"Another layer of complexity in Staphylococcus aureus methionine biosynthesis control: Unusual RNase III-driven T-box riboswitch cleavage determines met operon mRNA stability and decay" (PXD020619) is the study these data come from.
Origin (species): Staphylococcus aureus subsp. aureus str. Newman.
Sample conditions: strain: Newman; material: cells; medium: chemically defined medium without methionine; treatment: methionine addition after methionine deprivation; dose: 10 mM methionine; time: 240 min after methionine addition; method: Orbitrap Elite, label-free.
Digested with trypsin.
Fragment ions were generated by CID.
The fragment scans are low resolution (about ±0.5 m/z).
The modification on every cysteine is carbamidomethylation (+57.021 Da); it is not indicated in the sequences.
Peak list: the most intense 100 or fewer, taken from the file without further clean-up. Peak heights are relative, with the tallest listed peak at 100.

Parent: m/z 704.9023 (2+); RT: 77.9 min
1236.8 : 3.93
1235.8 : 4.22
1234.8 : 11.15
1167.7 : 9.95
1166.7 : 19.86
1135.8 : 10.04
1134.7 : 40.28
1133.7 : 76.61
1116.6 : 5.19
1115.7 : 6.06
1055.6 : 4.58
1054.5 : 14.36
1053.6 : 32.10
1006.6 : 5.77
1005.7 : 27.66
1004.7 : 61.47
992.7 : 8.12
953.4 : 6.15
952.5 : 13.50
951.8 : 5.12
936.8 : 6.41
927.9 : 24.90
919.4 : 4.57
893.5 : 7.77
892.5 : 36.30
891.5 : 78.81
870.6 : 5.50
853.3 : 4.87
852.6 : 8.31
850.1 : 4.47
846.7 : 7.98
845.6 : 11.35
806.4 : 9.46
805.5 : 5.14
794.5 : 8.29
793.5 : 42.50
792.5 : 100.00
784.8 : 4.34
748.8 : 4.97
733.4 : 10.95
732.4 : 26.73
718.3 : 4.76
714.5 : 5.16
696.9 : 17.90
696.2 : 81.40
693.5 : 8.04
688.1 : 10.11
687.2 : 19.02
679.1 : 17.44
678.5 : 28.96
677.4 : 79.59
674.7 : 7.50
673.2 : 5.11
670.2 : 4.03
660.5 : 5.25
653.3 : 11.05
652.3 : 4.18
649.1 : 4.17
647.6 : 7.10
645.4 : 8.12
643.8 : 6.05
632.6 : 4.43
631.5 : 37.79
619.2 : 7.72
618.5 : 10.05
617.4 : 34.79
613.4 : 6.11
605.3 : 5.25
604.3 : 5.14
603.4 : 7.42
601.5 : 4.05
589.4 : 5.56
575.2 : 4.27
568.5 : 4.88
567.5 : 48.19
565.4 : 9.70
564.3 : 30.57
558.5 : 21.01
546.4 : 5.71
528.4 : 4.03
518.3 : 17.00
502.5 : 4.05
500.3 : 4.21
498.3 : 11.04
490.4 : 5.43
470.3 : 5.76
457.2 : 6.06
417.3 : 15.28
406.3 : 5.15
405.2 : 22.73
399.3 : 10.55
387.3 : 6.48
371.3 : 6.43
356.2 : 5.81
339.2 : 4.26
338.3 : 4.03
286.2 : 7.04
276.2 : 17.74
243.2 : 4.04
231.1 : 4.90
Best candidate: FKELVDLFNKR, probability 99%
Elemental formula: C66H105N17O17
Calculated monoisotopic mass: 1407.7874 Da
Error: +1.9 ppm
Matched intensity: 69%
Cleavages seen: 9 of 10
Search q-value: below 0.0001
Observed mass: 1407.790 Da
Order not fixed by the main ion series: N9-K10
Ion assignments: 417.3 [y3]; 564.3 [y4]; 677.4 [y5]; 339.2 [y5²⁺]; 792.5 [y6]; 891.5 [y7]; 1004.7 [y8]; 1133.7 [y9]; 567.5 [y9²⁺]; 631.5 [y10²⁺]; 276.2 [b2]; 405.2 [b3]; 518.3 [b4]; 617.4 [b5]; 732.4 [b6]; 845.6 [b7]; 992.7 [b8]; 1234.8 [b10]; 286.2 [y2-NH3]; 399.3 [y3-H2O]; 546.4 [y4-H2O]; 660.5 [y5-NH3]; 1115.7 [y9-H2O]; 558.5 [y9-H2O²⁺]; 387.3 [b3-H2O]; 500.3 [b4-H2O]; 714.5 [b6-H2O]; 490.4 [a4]; 589.4 [a5]; 696.2 [p-H2O²⁺]; 406.3 [b3 isotope]; 565.4 [y4 isotope]; 618.5 [b5 isotope]; 678.5 [y5 isotope]; 733.4 [b6 isotope]; 793.5 [y6 isotope]; 846.7 [b7 isotope]; 892.5 [y7 isotope]; 1005.7 [y8 isotope]; 1134.7 [y9 isotope]; 1235.8 [b10 isotope]